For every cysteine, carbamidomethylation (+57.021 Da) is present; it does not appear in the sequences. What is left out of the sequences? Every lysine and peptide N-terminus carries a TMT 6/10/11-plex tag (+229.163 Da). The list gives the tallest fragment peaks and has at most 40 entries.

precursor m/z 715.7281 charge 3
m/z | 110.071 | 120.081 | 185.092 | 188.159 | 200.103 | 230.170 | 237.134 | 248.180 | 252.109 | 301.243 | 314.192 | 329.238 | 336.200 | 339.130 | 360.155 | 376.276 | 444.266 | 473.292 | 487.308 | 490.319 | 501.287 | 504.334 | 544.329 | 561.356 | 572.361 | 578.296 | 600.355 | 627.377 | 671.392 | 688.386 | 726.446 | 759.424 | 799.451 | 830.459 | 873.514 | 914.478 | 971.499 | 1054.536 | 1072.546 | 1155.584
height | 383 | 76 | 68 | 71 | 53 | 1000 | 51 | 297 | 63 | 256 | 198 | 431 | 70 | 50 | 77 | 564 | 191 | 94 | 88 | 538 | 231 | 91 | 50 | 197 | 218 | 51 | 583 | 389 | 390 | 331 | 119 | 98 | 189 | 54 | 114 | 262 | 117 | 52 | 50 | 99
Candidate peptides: {"VDGVAQDGTTVFVHNK": "99%"}
Modifications: only the fixed ones; Molecular formula: C89[13C]8H155N23[15N]2O29; Mass error: -0.3 ppm
Identified fragments:
immonium H 110.071
immonium F 120.081
internal AQ 200.103
tag ion 230.170
internal VH 237.134
internal HN 252.109
a1 301.243
y3++ 314.192
b1 329.238
y1 376.276
b2 444.266
a3 473.292
y2 490.319
b3 501.287
a4 572.361
b4 600.355
y3 627.377
b5 671.392
y4 726.446
b6 799.451
y5 873.514
b7 914.478
b8 971.499
b9-H2O 1054.536
b9 1072.546
b10-H2O 1155.584

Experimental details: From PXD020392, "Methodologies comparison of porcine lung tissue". Sample: Sus scrofa domesticus. Conditions of this sample: material: lung tissue; tmt mix: control and hydrogen sulfide inhalation lung samples; fraction: fraction 4. For digestion, trypsin was used. How were the spectra acquired? On Orbitrap Fusion Lumos, using HCD.